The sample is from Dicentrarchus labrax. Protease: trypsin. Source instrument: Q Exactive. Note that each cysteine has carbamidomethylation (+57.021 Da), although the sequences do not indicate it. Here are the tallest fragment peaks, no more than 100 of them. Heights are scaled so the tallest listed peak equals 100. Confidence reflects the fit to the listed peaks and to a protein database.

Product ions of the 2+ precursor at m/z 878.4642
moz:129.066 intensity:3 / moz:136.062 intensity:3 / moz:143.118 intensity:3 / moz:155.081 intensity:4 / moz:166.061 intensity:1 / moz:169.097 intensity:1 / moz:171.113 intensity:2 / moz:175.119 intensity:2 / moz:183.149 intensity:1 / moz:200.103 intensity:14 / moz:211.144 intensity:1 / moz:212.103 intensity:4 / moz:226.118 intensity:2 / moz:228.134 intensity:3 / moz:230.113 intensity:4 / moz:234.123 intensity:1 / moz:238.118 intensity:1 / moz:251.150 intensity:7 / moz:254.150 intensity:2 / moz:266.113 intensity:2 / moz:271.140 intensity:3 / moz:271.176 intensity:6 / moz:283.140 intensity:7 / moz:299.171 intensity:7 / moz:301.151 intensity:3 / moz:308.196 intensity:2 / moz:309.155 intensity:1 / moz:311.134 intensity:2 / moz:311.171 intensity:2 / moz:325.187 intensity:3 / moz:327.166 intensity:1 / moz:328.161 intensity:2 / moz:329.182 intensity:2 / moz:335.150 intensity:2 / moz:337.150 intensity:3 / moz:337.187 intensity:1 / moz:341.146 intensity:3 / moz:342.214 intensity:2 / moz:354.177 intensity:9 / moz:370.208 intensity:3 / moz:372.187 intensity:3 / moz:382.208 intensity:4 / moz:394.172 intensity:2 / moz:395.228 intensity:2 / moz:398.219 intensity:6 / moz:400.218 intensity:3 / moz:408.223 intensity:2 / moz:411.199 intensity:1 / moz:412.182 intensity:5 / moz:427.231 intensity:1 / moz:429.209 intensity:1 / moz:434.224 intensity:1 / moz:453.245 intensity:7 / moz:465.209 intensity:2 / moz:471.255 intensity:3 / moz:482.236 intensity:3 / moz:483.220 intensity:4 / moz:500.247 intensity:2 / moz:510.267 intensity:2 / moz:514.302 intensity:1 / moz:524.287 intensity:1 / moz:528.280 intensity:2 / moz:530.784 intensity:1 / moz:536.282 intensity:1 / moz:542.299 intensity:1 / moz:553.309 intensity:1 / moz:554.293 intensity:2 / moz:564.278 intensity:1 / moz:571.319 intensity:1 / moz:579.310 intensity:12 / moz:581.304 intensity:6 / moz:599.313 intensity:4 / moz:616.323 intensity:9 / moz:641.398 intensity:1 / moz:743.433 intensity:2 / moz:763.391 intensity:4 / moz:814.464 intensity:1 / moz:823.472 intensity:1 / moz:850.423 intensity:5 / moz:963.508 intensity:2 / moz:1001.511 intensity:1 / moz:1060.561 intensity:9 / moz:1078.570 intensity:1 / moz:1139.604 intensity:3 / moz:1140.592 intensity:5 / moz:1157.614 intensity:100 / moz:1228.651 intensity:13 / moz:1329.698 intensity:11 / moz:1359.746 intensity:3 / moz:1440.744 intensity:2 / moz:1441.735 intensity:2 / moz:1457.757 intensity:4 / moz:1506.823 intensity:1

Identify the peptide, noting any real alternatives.
GAAVQTAPPLSFPAICR
Estimated probability: 99%

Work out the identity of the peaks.
b2 (129.07) | internal AV-CO (143.12) | internal AP (169.10) | internal AV (171.11) | y1 (175.12) | internal PL-CO (183.15) | b3 (200.10) | internal PL (211.14) | internal QT-H2O (212.10) | internal VQ (228.13) | internal QT (230.11) | a4 (271.18) | internal QTA-H2O (283.14) | b4 (299.17) | internal QTA (301.15) | internal PPL (308.20) | internal VQT-H2O (311.17) | internal VQT (329.18) | y2 (335.15) | internal AAVQ (370.21) | internal PPLS (395.23) | internal AVQT (400.22) | b5 (427.23) | b6-H2O (510.27) | b6 (528.28) | y9++ (530.78) | internal PPLSF (542.30) | a7 (571.32) | y10++ (579.31) | b7-H2O (581.30) | b7 (599.31) | y5 (616.32) | y6 (763.39) | y7 (850.42) | y8 (963.51) | y9 (1060.56) | y10-H2O (1139.60) | y10 (1157.61) | y11 (1228.65) | y12 (1329.70) | y13 (1457.76)